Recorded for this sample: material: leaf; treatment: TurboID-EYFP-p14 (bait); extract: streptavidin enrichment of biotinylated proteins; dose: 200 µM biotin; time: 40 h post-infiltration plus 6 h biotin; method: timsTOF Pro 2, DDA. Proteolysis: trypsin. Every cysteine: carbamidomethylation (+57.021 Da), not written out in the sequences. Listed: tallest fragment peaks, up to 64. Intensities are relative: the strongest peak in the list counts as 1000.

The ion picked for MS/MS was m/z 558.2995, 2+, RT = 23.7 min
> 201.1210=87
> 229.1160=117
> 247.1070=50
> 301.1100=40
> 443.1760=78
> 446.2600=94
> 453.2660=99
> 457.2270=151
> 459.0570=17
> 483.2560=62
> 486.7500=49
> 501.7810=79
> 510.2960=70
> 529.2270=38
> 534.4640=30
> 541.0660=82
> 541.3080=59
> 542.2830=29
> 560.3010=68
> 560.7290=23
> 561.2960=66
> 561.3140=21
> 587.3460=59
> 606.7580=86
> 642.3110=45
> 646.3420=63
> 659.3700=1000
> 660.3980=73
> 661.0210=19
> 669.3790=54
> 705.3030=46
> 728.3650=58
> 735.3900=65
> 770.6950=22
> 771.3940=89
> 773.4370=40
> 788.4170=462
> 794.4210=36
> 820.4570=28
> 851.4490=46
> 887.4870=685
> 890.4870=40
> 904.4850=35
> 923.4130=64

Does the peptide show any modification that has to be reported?
No modification to report.

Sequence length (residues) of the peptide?
Number of residues: 11.

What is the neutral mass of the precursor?
Result 1114.584 Da; calc: (m/z − 1.00728) × 2.

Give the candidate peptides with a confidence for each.
  DLVEVGGDALK	0.99

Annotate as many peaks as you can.
446.2600 -> y4; 560.3010 -> y6; 659.3700 -> y7; 788.4170 -> y8; 887.4870 -> y9; 229.1160 -> b2; 457.2270 -> b4; 771.3940 -> y8-17; 201.1210 -> a2

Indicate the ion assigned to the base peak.
The peak at m/z 659.3700 belongs to y7, i.e. the last 7 residues (VGGDALK), charge 1+.

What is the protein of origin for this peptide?
3-ketoacyl-CoA synthase (LOC104226928, A0A1U7WF96, Nicotiana sylvestris), residues 362 to 372 (not unique: other genes encoding it, 1).

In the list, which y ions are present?
y4, y6, y7, y8 and y9.

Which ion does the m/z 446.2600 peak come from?
mz=446.2600; ion=y4; description=the last 4 residues (DALK), charge 1+